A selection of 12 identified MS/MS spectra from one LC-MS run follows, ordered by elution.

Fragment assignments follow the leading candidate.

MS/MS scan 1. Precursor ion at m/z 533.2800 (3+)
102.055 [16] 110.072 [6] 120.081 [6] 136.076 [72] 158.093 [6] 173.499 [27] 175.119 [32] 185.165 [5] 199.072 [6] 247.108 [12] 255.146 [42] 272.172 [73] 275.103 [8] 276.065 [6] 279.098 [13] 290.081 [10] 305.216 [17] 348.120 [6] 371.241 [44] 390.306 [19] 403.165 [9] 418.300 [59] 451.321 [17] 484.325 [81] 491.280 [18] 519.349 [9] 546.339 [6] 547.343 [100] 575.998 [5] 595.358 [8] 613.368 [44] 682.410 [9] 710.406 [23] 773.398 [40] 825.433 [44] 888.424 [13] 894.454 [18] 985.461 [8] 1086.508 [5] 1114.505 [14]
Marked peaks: immonium E = 102.055, immonium Y = 136.076, y1-NH3+ = 158.093, y1+ = 175.119, y2-NH3+ = 255.146, y2+ = 272.172, DC[Carbamidomethyl] internal = 276.065, YD internal = 279.098, C[Carbamidomethyl]E internal = 290.081, whole tag = 305.216, y3+ = 371.241, a1+ = 390.306, C[Carbamidomethyl]EL internal = 403.165, b1+ = 418.300, y4+ = 484.325, a2+ = 519.349, b2+ = 547.343, y5-H2O+ = 595.358, y5+ = 613.368, a3+ = 682.410, b3+ = 710.406, y6+ = 773.398, b4+ = 825.433, y7+ = 888.424, b5+ = 985.461, a6+ = 1086.508, b6+ = 1114.505
Candidate: [TMTpro]-IEYDC[Carbamidomethyl]ELVPR (firm, 99%)
Source protein: Protein RCC2 (Rcc2, Q8BK67)
Taxon: Mus musculus
Residues whose order the peaks leave open: none

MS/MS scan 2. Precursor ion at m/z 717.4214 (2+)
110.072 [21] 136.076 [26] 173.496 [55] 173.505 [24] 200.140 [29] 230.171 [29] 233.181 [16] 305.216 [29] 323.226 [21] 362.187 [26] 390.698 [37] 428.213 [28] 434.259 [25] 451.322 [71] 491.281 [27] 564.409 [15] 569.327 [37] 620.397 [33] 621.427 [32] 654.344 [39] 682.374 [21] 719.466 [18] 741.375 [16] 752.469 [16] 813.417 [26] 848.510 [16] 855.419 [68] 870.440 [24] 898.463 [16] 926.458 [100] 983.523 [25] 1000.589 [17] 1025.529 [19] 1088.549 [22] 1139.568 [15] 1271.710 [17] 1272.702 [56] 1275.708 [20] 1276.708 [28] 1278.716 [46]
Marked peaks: whole tag = 305.216, b1+ = 434.259, y1+ = 451.322, y2+ = 564.409, y3+ = 621.427, b3+ = 682.374, y4+ = 752.469, b4+ = 813.417, b5+ = 870.440, b6+ = 983.523, y6+ = 1000.589
Candidate: [TMTpro]-ETFMGLK[TMTpro] (firm, 99%)
Source protein: Caspase-3 (Casp3, P70677)
Taxon: Mus musculus
Residues whose order the peaks leave open: T2-F3

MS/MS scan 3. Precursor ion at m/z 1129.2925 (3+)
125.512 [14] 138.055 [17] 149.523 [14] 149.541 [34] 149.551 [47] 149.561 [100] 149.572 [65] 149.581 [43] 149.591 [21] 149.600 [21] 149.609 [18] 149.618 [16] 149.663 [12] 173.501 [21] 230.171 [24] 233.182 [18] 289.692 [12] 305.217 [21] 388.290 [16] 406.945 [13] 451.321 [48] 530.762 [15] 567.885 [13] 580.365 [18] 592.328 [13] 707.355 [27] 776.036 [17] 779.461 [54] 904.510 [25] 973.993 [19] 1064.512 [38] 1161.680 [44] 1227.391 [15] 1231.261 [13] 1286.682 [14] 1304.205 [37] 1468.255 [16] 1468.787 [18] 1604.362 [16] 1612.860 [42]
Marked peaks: whole tag = 305.217, y1+ = 451.321, y2+ = 580.365, b3+ = 592.328, b4+ = 707.355, y4+ = 779.461, b12++ = 973.993, b7+ = 1064.512, y12++ = 1161.680, b15++ = 1304.205
Candidate: [TMTpro]-GTEDELDK[TMTpro]YSEALK[TMTpro]DAQEK[TMTpro] (good, 90%)
Residues whose order the peaks leave open: G1-E3, E5-D7, K8-A12, L13-D15, A16-Q17

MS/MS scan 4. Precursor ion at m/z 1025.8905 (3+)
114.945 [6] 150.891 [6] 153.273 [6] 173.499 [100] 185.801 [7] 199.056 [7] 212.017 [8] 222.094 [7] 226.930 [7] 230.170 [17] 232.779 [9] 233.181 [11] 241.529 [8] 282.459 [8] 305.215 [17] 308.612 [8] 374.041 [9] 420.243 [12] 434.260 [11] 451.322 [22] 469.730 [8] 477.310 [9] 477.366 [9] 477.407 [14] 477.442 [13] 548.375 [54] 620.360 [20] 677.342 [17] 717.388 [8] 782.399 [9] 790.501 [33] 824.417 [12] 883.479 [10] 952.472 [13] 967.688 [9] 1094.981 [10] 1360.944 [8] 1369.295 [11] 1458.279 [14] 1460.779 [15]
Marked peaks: whole tag = 305.215, b1+ = 434.260, y1+ = 451.322, b3+ = 677.342, y4+ = 790.501, b4+ = 824.417, b5+ = 952.472
Candidate: [TMTpro]-EQDFQSLQQDGLC[Carbamidomethyl]K[TMTpro]PLEK[TMTpro] (good, 90%)
Source protein: DNA segment, Chr 17, human D6S56E 5 (D17H6S56E-5, A0ABJ3HKP8)
Taxon: Mus musculus
Residues whose order the peaks leave open: Q2-D3, S6-K14, P15-E17

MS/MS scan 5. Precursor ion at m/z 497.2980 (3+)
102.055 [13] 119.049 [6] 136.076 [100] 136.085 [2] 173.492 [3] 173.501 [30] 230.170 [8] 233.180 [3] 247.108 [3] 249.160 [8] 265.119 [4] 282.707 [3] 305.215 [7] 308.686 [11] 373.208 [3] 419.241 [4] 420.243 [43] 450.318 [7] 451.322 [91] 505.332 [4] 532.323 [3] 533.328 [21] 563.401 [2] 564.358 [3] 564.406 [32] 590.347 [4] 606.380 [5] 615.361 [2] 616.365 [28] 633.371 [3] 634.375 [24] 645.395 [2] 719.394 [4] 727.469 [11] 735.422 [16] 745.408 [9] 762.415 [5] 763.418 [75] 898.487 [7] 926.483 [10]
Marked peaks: immonium E = 102.055, immonium Y = 136.076, y2++ = 282.707, whole tag = 305.215, b1+ = 420.243, y1+ = 451.322, a2+ = 505.332, b2+ = 533.328, y2+ = 564.406, a3+ = 606.380, b3-H2O+ = 616.365, b3+ = 634.375, y3+ = 727.469, a4+ = 735.422, b4-H2O+ = 745.408, b4+ = 763.418, a5+ = 898.487, b5+ = 926.483
Candidate: [TMTpro]-DLTEYLK[TMTpro] (firm, 98%)
Residues whose order the peaks leave open: none

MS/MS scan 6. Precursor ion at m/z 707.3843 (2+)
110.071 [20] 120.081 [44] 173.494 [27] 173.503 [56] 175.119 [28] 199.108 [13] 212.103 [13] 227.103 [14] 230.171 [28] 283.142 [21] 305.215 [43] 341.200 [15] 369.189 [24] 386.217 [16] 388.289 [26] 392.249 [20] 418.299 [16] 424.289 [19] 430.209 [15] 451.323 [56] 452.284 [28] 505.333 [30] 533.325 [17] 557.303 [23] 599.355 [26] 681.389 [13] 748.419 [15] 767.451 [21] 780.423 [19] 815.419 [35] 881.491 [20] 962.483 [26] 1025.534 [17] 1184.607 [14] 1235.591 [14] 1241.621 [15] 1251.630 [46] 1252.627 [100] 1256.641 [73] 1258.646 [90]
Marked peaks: immonium F = 120.081, y1+ = 175.119, PAN internal = 283.142, whole tag = 305.215, y3-NH3+ = 369.189, y3+ = 386.217, a1+ = 424.289, FPAN internal = 430.209, b1+ = 452.284, b2+ = 599.355, b4+ = 767.451, y7+ = 815.419, b5+ = 881.491, y8+ = 962.483
Candidate: [TMTpro]-FFPANFPNR (firm, 99%)
Residues whose order the peaks leave open: P3-A4, P7-N8

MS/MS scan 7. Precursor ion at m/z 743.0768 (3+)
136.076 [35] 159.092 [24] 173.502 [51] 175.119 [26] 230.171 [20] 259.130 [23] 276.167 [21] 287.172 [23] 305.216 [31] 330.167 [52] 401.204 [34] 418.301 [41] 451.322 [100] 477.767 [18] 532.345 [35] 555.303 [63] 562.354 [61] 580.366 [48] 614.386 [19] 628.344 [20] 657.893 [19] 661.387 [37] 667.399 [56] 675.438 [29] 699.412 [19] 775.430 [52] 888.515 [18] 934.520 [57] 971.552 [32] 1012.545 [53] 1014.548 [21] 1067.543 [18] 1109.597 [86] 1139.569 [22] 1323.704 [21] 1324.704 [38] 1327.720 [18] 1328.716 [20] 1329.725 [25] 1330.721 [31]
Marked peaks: y1+ = 175.119, whole tag = 305.216, EAVT internal = 401.204, y11++ = 555.303, b3+ = 562.354, b4+ = 675.438, b7+ = 934.520, y10+ = 1012.545, y11+ = 1109.597
Candidate: [TMTpro]-SAVLDSGLAPPGEAVTSPVR (good, 90%)
Source protein: MICAL-like protein 2 (Micall2, Q3TN34)
Taxon: Mus musculus
Residues whose order the peaks leave open: S1-V3, D5-G7, L8-A9, P11-V19

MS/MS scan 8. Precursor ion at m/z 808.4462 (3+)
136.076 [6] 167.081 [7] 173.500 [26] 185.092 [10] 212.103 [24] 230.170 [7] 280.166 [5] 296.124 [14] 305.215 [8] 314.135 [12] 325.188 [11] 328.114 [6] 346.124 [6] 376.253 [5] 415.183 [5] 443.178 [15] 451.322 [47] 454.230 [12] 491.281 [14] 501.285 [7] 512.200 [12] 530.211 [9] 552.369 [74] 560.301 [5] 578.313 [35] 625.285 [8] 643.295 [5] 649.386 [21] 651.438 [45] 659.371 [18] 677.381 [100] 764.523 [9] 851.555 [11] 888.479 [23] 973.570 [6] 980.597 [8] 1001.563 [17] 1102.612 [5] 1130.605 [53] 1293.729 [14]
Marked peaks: PS-H2O internal = 167.081, PS internal = 185.092, PN internal = 212.103, EPS-H2O internal = 296.124, whole tag = 305.215, EPS internal = 314.135, PNL internal = 325.188, SEE-H2O internal = 328.114, SEE internal = 346.124, b1+ = 376.253, EPSE internal = 443.178, y1+ = 451.322, PNLE internal = 454.230, b2+ = 491.281, PSEES internal = 530.211, y2+ = 552.369, b3-H2O+ = 560.301, b3+ = 578.313, PSEESL internal = 643.295, a4+ = 649.386, y3+ = 651.438, b4-H2O+ = 659.371, b4+ = 677.381, y4+ = 764.523, y5+ = 851.555, b6+ = 888.479, a7+ = 973.570, y6+ = 980.597, b7+ = 1001.563, a8+ = 1102.612, b8+ = 1130.605, y9+ = 1293.729
Candidate: [TMTpro]-ADSVPNLEPSEESLVTK[TMTpro] (firm, 99%)
Source protein: Endoplasmic reticulum junction formation protein lunapark (Lnpk, Q7TQ95)
Taxon: Mus musculus
Residues whose order the peaks leave open: P5-N6, P9-E11

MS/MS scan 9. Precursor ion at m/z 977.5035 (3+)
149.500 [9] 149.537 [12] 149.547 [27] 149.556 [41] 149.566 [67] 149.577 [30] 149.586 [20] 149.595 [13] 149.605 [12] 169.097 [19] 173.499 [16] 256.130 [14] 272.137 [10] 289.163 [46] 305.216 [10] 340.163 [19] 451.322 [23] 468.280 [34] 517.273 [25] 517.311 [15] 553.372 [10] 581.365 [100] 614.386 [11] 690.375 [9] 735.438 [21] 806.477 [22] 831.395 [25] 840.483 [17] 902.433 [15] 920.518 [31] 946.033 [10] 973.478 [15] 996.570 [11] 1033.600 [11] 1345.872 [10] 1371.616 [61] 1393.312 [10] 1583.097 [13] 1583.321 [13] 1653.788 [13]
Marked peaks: PA internal = 169.097, SPA internal = 256.130, y2-NH3+ = 272.137, y2+ = 289.163, whole tag = 305.216, PGAN internal = 340.163, b1+ = 468.280, y4+ = 517.273, a2+ = 553.372, b2+ = 581.365, b4+ = 735.438, b5+ = 806.477, y8+ = 831.395, y9+ = 902.433, b6+ = 920.518, y10+ = 973.478, b7+ = 1033.600, y14+ = 1371.616
Candidate: [TMTpro]-YIPGANLGTSPALPGDEAAGAADLDNR (good, 90%)
Source protein: Insulin receptor substrate 1 (Irs1, P35569)
Taxon: Mus musculus
Residues whose order the peaks leave open: P3-G4, G8-L13, P14-E17, G20-D23, L24-D25, N26-R27

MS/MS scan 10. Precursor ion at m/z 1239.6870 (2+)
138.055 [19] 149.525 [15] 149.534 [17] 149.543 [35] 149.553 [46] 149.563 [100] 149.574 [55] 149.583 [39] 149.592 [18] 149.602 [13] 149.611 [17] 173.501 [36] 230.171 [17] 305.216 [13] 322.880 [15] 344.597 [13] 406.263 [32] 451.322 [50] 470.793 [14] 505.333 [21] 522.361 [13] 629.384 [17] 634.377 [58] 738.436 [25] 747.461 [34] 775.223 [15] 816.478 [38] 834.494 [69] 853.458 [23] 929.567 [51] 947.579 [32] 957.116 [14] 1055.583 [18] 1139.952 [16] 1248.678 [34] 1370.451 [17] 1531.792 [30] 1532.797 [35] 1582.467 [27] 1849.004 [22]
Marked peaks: whole tag = 305.216, b1+ = 406.263, y1+ = 451.322, b2+ = 505.333, y2+ = 522.361, b3+ = 634.377, y4+ = 738.436, b4+ = 747.461, b5-H2O+ = 816.478, b5+ = 834.494, y5+ = 853.458, b6-H2O+ = 929.567, b6+ = 947.579, y9+ = 1248.678, y12+ = 1531.792, y12+ 13C = 1532.797
Candidate: [TMTpro]-TVELSIPADPANLDSEAK[TMTpro] (firm, 99%)
Source protein: Acetyl-CoA carboxylase 1 (Acaca, Q5SWU9)
Taxon: Mus musculus
Residues whose order the peaks leave open: P7-D9, P10-L13, S15-E16

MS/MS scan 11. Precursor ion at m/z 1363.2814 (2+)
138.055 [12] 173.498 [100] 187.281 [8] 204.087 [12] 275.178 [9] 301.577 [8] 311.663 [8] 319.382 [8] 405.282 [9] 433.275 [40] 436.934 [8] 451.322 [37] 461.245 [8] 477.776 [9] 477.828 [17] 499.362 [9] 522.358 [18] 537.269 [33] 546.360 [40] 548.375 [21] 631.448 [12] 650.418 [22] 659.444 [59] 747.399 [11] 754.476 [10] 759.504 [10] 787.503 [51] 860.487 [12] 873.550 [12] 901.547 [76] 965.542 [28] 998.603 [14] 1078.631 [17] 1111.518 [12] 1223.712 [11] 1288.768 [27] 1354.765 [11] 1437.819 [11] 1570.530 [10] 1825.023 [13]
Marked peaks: a1+ = 405.282, b1+ = 433.275, y1+ = 451.322, y2+ = 522.358, PPAGVD internal = 537.269, b2+ = 546.360, a3+ = 631.448, y3+ = 650.418, b3+ = 659.444, a4+ = 759.504, b4+ = 787.503, a5+ = 873.550, b5+ = 901.547, y5+ = 965.542, b6+ = 998.603, y6+ = 1078.631, b9+ = 1223.712, y8+ = 1288.768, parent-NH3++ = 1354.765, b11+ = 1437.819, y14+ = 1825.023
Candidate: [TMTpro]-QLLQNPPAGVDPIIWEQAK[TMTpro] (firm, 99%)
Source protein: Nuclear pore complex protein Nup54 (Nup54, Q8BTS4)
Taxon: Mus musculus
Residues whose order the peaks leave open: P7-G9, V10-D11, P12-I13, W15-E16

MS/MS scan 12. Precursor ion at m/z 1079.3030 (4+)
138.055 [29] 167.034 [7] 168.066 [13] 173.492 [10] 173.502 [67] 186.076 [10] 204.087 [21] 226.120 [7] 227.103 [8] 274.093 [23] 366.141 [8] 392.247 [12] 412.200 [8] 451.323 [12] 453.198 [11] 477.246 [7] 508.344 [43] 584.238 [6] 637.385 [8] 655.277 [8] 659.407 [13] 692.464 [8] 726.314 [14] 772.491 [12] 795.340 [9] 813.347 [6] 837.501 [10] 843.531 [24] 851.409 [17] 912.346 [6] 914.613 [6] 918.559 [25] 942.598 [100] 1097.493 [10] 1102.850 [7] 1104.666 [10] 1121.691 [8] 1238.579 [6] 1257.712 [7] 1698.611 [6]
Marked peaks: PE internal = 227.103, b1+ = 392.247, y1+ = 451.323, PPEE internal = 453.198, y2+ = 508.344, PPEEM internal = 584.238, PPEEMA internal = 655.277, b4+ = 659.407, y4+ = 692.464, b5+ = 772.491, b6+ = 843.531, y6+ = 918.559, b7+ = 942.598
Candidate: [TMTpro]-SPGLLAVPPEEMAASAAAAIVSPEEELDGC[Carbamidomethyl]EPEAIGK[TMTpro] (good, 90%)
Source protein: Induced myeloid leukemia cell differentiation protein Mcl-1 homolog (Mcl1, P97287)
Taxon: Mus musculus
Residues whose order the peaks leave open: P2-L4, P8-E31, P32-E33, A34-I35

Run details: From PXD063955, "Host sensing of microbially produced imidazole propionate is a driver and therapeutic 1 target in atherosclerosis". Sample source (organism): Mus musculus. Enzyme: trypsin. The spectra come from Orbitrap Fusion, and fragmentation was by HCD.